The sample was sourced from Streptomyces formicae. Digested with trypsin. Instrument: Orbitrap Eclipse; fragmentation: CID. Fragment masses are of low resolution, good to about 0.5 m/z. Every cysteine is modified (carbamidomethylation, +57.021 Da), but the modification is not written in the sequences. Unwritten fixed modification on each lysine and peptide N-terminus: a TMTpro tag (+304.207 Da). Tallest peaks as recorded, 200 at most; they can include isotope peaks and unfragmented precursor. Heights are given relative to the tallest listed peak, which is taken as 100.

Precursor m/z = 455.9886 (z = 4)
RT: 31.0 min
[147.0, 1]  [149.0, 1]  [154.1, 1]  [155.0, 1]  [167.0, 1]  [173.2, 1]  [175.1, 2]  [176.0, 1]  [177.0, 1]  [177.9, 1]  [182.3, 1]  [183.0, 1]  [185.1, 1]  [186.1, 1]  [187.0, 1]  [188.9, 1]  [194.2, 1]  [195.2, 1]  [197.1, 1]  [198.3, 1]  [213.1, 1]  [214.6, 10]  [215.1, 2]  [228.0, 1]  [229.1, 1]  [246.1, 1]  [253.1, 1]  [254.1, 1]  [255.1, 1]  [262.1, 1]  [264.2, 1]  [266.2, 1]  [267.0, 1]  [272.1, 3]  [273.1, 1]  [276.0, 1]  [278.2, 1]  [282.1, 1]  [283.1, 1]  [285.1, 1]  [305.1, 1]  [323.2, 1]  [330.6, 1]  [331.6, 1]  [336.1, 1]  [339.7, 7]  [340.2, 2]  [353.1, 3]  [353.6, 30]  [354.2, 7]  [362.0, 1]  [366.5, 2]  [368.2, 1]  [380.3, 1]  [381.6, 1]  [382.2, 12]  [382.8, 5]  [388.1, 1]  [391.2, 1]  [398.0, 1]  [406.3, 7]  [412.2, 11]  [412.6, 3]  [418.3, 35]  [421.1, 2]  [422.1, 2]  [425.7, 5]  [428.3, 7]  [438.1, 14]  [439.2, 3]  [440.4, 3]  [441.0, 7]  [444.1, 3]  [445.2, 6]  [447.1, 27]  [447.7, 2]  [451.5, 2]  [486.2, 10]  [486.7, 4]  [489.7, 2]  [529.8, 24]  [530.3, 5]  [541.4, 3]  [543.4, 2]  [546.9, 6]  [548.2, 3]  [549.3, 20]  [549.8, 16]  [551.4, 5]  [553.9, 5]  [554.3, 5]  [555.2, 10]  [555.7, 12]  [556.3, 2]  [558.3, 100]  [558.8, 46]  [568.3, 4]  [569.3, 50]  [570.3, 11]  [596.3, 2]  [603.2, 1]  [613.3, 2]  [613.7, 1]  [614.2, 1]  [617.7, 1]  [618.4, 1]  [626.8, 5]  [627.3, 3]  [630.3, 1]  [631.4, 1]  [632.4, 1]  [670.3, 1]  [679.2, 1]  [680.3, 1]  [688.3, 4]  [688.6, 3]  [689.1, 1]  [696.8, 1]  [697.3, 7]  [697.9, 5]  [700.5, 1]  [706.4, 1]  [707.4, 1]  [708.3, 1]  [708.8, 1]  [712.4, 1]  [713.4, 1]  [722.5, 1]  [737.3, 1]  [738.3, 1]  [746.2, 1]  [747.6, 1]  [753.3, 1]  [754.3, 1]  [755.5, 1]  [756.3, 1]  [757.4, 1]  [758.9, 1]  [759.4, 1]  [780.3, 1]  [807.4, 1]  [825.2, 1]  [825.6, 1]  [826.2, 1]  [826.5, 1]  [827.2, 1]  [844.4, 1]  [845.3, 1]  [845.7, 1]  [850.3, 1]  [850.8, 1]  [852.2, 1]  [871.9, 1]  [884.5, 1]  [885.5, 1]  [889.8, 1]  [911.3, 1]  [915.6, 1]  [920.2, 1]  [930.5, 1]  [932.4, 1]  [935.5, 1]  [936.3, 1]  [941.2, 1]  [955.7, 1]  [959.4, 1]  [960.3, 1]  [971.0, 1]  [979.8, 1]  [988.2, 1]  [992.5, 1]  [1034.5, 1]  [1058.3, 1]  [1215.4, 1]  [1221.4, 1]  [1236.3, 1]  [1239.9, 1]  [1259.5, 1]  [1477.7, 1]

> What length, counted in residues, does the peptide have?
Residues: 14.

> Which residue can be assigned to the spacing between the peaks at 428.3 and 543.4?
Measured gap 115.1 versus residue mass 115.0: a match to aspartate (D).

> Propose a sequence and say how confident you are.
TYHGSGANVSDRPR
Match confidence: very high, 99%

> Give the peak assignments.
{"214.6": "y3(2+)", "353.6": "b3(2+) or y10(3+)", "382.2": "b4(2+)", "406.3": "b1", "412.2": "y12-H2O(3+)", "418.3": "y12(3+)", "425.7": "b5(2+)", "428.3": "y3", "486.2": "y9(2+)", "489.7": "b7(2+)", "529.8": "y10(2+)", "541.4": "a2", "543.4": "y4", "546.9": "b8(2+)", "549.3": "y11-H2O(2+)", "551.4": "b2-H2O", "558.3": "y11(2+)", "569.3": "b2", "570.3": "b2 M+1", "596.3": "b9(2+)", "613.3": "y5-NH3", "626.8": "y12(2+)", "697.3": "b11(2+)"}

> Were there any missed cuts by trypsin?
Zero.

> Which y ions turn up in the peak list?
y3, y4, y9, y10, y11 and y12.

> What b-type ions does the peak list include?
b1, b2, b4, b5, b7, b8, b9 and b11.

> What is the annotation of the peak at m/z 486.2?
m/z 486.2 is labelled y9(2+), which refers to the last 9 residues (GANVSDRPR), charge 2+.